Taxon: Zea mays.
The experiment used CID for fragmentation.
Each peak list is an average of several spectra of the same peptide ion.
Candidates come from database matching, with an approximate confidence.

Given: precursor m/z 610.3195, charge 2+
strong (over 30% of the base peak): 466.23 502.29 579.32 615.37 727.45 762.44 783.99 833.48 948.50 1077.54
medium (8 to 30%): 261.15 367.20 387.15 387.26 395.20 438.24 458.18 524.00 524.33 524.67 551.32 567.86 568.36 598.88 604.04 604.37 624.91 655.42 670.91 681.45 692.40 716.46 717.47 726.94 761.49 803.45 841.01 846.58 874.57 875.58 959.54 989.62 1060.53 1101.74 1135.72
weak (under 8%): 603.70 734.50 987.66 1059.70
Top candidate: AAEDAFLDLVR (99%)
Elemental formula: C54H86N14O18 | Explained intensity: 38% | Backbone bonds with an ion: 7 of 10 | Residues the ladder does not order: L9-R11
Peak labels:
m/z 387.15: b4
m/z 387.26: y3
m/z 458.18: b5
m/z 502.29: y4
m/z 615.37: y5
m/z 762.44: y6
m/z 833.48: y7
m/z 948.50: y8
m/z 1077.54: y9